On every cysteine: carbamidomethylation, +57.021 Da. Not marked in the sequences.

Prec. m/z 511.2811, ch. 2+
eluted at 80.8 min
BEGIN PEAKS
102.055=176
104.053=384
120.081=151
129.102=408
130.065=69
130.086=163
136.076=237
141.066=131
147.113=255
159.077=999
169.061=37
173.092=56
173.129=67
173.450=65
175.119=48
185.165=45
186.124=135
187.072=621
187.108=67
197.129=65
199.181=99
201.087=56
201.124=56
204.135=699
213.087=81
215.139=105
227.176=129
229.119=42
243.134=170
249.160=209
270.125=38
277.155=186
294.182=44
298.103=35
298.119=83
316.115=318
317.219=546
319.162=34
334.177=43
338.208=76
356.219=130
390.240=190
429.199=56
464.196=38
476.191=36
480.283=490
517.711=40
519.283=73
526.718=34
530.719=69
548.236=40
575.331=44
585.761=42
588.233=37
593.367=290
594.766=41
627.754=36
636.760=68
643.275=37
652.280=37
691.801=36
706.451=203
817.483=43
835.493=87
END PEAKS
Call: DAELIYLGK [very high]
Molecular formula: C47H76N10O15 | Calculated mass: 1020.5492 Da | Precursor error: -1.5 ppm | Bond coverage: 7 of 8 | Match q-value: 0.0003 | From protein: uroporphyrinogen-III C-methyltransferase (cobA, D5RAQ2) | Residues: 50-58 | Measured neutral mass: 1020.548 Da
Ions assigned: {"159.077": "a2", "204.135": "y2", "187.072": "b2", "317.219": "y3", "480.283": "y4", "129.102": "y1-18", "316.115": "b3", "593.367": "y5", "147.113": "y1", "136.076": "immonium Y", "249.160": "internal-IY-28", "706.451": "y6", "390.240": "internal-LIY", "277.155": "internal-IY", "102.055": "immonium E", "243.134": "internal-EL", "130.086": "y1-17", "186.124": "y2-18", "356.219": "internal-ELI", "227.176": "internal-LI", "215.139": "internal-EL-28", "199.181": "internal-LI-28", "835.493": "y7", "338.208": "internal-ELI-18", "519.283": "internal-ELIY", "187.108": "y2-17", "201.087": "internal-AE", "429.199": "b4", "173.092": "internal-AE-28", "817.483": "y7-18", "334.177": "internal-YLG", "169.061": "b2-18", "298.103": "b3-18"}

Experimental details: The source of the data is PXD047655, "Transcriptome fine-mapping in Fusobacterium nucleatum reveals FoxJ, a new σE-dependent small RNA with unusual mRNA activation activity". Species: Fusobacterium nucleatum subsp. nucleatum ATCC 23726. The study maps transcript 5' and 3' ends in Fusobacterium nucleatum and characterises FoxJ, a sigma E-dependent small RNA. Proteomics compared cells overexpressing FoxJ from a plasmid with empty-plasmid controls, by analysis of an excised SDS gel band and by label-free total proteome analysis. Peptides were generated by digestion with trypsin. Instrument used: Orbitrap Fusion. Fragmentation used: HCD.